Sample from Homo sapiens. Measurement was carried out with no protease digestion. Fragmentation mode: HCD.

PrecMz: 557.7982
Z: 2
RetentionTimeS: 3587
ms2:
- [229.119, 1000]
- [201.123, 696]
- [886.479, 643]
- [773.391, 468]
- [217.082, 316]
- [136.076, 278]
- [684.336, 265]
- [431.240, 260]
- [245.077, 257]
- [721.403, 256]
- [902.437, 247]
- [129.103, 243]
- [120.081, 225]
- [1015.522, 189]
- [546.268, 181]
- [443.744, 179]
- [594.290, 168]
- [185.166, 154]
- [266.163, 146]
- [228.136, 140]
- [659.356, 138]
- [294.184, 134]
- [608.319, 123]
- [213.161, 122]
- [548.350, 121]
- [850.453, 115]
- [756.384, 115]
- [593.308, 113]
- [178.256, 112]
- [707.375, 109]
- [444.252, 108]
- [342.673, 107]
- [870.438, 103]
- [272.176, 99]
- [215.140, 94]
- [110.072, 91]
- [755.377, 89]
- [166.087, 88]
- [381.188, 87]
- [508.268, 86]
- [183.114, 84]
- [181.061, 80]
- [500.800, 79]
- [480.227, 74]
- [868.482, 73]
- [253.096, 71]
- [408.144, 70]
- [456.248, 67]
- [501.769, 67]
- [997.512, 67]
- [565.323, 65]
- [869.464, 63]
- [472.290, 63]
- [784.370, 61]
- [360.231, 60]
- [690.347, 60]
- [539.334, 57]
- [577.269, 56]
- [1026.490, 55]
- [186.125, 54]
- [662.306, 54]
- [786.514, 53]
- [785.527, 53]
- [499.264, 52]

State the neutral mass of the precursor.
That works out to 1113.582 Da: (m/z − 1.00728) × 2.

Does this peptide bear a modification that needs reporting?
Modifications to report: none.

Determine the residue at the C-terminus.
That is phenylalanine (F).

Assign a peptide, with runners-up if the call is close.
1. VEINIDHKF - 0.99

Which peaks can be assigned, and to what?
H immonium	110.072
F immonium	120.081
y1	166.087
a2	201.123
int. IN	228.136
b2	229.119
int. DH	253.096
int. HK	266.163
y2	294.184
int. DHK	381.188
y3	431.240
y7^2	443.744
b4	456.248
y8-H2O^2	499.264
y8^2	508.268
y4	546.268
y5	659.356
y6-H2O	755.377
y6	773.391
y7-H2O	868.482
y7-NH3	869.464
y7	886.479
y8-H2O	997.512
y8	1015.522

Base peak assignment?
m/z 229.119 is due to b2, that is, the first 2 residues (VE), charge 1+.

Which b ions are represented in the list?
b2 and b4.

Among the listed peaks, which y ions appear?
y1, y2, y3, y4, y5, y6, y7 and y8.

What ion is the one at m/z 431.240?
m/z 431.240 is identified as y3, representing the last 3 residues (HKF), charge 1+.